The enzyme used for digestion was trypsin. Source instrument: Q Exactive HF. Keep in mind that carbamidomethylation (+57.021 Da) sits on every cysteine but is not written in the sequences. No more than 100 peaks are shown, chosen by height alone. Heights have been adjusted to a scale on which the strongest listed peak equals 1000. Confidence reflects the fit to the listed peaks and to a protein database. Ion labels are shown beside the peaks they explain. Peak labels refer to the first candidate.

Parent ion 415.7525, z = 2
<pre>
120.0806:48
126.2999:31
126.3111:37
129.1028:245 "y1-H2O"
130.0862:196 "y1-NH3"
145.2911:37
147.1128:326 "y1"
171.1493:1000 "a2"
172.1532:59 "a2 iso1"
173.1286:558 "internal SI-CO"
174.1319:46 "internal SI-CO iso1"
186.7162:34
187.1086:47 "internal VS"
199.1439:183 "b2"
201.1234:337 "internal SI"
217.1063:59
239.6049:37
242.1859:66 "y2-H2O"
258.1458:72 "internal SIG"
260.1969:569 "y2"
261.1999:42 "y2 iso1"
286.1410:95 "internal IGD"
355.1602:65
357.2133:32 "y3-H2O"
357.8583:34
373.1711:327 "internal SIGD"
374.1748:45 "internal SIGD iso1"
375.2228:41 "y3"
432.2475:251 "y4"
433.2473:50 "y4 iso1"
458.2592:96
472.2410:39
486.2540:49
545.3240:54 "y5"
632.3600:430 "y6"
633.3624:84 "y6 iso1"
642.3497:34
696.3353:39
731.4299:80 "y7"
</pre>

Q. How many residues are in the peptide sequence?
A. Its length is 8 residues.

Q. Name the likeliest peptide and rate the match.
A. VVSIGDIK
Assignment confidence: very high, 99%

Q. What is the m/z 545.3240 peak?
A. m/z 545.3240 is y5: the last 5 residues (IGDIK), charge 1+.

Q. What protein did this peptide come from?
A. 2-dehydro-3-deoxyphosphooctonate aldolase (kdsA, B4EVS0, Proteus mirabilis), residues 5 to 12.